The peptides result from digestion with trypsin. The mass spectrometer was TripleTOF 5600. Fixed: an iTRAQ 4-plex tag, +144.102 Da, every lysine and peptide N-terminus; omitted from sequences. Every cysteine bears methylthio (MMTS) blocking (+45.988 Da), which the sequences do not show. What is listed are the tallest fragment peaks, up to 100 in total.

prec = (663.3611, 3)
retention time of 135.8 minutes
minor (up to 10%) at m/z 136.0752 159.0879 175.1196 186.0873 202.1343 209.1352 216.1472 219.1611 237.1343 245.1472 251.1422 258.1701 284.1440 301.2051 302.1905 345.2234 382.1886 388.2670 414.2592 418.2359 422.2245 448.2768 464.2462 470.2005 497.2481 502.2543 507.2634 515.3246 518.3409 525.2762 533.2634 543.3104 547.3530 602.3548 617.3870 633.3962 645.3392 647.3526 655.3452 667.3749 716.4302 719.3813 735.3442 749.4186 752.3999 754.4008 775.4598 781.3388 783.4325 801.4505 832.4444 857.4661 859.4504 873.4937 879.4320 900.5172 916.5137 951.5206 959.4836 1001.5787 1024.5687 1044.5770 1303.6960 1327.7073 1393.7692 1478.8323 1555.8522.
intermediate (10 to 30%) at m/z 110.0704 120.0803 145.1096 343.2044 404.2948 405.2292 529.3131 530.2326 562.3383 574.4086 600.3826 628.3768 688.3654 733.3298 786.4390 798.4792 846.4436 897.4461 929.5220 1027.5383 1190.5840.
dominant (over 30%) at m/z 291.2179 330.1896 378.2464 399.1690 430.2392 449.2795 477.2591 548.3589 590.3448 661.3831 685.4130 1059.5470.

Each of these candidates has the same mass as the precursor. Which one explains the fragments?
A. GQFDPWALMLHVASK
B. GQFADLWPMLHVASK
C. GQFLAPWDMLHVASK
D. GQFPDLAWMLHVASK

C. Matched b and y ions per candidate: 12 for A, 12 for B, 16 for C and 12 for D.

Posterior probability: 0.99
Annotation: y1+ = 291.2179, y2+ = 378.2464, y3+ = 449.2795, y4+ = 548.3589, y5+ = 685.4130, y5++ = 343.2044, y7+ = 929.5220, y8+ = 1044.5770, y10+ = 1327.7073, b1+ = 202.1343, b2+ = 330.1896, b3+ = 477.2591, b4+ = 590.3448, b5+ = 661.3831, b8+ = 1059.5470, b9+ = 1190.5840, y8-NH3+ = 1027.5383, y10-H2O++ = 655.3452, a2+ = 302.1905, HV internal = 237.1343, PWD internal = 399.1690, imm(H) = 110.0704, imm(F) = 120.0803, whole tag = 145.1096